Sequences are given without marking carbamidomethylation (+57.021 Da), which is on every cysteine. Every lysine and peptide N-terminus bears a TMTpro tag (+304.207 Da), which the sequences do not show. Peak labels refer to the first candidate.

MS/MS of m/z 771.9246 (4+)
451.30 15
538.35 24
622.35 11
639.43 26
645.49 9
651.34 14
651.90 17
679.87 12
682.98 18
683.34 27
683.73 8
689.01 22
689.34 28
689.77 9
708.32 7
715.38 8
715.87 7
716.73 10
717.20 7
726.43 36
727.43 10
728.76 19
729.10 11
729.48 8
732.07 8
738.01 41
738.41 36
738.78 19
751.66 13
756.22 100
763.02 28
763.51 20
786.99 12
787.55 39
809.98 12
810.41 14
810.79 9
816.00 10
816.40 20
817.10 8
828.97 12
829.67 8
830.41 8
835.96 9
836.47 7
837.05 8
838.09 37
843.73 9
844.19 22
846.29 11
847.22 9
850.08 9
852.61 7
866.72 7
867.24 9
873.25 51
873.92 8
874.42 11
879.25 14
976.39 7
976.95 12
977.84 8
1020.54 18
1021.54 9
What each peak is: y1 +K at 451.30, y2 +S at 538.35, y3 +T at 639.43, y4 +S at 726.43, y6 +FF at 1020.54, b7^2+ at 715.38, b9^2+ +LQ at 835.96, b14^3+ at 738.01, y3-17 or b11^3+ at 622.35, y4 iso1 at 727.43, y6 iso1 at 1021.54
Hits:
* LKGEMM(ox)DLQHGSLFFSTSK (55%)
* LKGEM(ox)MDLQHGSLFFSTSK (45%)
The site of the modification is ambiguous.
Organism: Macaca mulatta

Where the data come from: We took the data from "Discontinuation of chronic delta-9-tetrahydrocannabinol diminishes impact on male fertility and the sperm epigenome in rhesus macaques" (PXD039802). Organism of origin: Macaca mulatta. Sample conditions: run type: fraction series; material: seminal fluid; mixed conditions: pre-THC, moderate THC, heavy THC and post-discontinuation samples plus pooled reference. enzyme=trypsin. Spectra were acquired on Orbitrap Fusion. Expect fragment mass errors of up to 0.5 m/z.